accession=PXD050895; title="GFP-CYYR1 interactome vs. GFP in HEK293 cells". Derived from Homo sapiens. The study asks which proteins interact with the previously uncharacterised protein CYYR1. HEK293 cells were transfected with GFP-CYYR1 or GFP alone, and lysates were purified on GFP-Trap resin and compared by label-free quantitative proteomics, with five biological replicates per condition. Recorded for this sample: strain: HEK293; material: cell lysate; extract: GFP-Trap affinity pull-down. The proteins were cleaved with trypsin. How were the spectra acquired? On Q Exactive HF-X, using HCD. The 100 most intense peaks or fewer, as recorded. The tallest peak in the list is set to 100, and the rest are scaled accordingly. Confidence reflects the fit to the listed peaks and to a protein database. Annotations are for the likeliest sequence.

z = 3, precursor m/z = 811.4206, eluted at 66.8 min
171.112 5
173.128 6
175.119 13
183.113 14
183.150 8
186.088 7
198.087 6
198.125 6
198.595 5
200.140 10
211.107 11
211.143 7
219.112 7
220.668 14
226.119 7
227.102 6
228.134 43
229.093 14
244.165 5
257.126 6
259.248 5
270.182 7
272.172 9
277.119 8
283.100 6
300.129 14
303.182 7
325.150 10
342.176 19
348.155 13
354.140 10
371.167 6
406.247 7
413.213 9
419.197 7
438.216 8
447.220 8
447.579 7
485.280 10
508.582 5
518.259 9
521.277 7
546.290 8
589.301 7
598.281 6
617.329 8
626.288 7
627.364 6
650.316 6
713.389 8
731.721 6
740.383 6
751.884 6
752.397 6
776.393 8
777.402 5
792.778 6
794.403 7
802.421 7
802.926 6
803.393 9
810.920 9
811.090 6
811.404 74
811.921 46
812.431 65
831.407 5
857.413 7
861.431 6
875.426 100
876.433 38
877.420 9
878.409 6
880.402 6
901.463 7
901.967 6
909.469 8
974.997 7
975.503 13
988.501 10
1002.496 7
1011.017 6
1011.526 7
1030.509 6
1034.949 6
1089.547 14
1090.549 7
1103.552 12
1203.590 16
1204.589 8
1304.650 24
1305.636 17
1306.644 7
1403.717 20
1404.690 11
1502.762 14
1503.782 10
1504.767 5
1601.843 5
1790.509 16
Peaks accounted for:
y3 +KMK 406.25
y4 +D 521.28
y5 +E 650.32
y7 +PQ 875.43
y7++ 438.22
y8 +I 988.50
y9 +T 1089.55
y10 +N 1203.59
y11 +T 1304.65
y12 +V 1403.72
y13 +V 1502.76
y13++ 751.88
y14 +V 1601.84
y16++ +EA 901.46
y17++ +F 975.00
b2 +IN 228.13
b3 +N 342.18
b4 +A 413.21
b8 831.41
y7-H2O 857.41
b2-NH3 211.11
b3-NH3 325.15
a2 200.14
int(AVV) 270.18
int(NNA) 300.13
int(AFE) 348.16
int(NNAA) 371.17
int(FEAV) 447.22
int(PQEDK) 598.28
y7 iso1 876.43
y16++ iso1 901.97
y17++ iso1 975.50
y9 iso1 1090.55
y10 iso1 1204.59
Possible peptides: {"INNAAFEAVVVTNTIPQEDKMK": "very strong"}
Elemental formula: C106H174N28O35S; Backbone bonds with an ion: 16 of 21; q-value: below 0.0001; Precursor neutral mass: 2431.240 Da; Stretches of unproven order: I1-N2, E7-A8, P16-Q17, K20-K22